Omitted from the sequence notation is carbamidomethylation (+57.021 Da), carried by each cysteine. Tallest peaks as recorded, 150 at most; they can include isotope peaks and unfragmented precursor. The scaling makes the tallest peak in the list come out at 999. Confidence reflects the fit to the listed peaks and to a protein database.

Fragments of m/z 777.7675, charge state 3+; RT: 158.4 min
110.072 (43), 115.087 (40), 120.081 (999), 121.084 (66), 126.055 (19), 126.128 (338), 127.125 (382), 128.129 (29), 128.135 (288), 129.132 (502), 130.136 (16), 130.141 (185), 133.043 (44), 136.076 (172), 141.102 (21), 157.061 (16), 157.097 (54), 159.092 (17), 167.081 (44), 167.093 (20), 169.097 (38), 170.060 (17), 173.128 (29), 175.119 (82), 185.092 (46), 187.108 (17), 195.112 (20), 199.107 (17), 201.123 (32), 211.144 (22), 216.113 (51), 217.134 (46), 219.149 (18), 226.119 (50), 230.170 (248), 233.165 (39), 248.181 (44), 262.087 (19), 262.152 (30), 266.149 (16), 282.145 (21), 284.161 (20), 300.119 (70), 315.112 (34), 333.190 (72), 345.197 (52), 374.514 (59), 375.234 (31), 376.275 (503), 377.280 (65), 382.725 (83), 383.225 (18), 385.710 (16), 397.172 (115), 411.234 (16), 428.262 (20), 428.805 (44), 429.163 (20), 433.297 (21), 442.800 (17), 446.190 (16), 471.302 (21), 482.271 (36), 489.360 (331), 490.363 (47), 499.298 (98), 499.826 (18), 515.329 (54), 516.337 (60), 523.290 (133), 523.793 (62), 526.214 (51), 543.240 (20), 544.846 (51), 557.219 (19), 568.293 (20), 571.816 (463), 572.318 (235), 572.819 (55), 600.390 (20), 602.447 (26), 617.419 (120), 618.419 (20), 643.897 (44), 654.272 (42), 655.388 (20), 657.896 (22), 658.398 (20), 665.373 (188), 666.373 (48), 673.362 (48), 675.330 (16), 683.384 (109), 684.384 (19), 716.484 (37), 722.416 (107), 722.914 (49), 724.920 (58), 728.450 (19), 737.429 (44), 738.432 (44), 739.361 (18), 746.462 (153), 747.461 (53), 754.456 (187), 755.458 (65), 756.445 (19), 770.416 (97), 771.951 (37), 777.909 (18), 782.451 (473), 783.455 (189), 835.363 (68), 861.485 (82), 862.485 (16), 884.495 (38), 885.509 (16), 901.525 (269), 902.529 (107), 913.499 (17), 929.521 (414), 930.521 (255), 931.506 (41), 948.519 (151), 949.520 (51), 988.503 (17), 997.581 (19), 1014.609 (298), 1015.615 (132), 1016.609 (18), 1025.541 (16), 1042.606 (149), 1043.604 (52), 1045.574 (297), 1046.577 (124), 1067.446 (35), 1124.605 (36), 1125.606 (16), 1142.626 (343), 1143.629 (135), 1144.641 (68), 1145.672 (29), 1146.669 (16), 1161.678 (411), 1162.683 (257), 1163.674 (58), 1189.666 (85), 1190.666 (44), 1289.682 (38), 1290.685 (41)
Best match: [Carbamyl]-KGAKSLKEEFRLHFKNISR
Match confidence: moderate
Other possibilities: K[Carbamyl]GAKSLKEEFRLHFKNISR - very weak
The doubt is over which residue is modified.
From protein: ERO1-like protein beta (ERO1B, Q86YB8); Location: 368-386; Taxon: Homo sapiens; Precursor neutral mass: 2330.281 Da
Peak annotations for the leading candidate:
mz,ion
175.119,y1
262.152,y2
375.234,y3
382.725,y6++
428.262,b4
411.234,b4-NH3
110.072,immonium H
120.081,immonium F
121.084,immonium F 13C
383.225,y6++ 13C

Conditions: Species sampled: Homo sapiens. The sample: material: induced sputum supernatant. The enzyme used for digestion was trypsin. Fragmentation by HCD.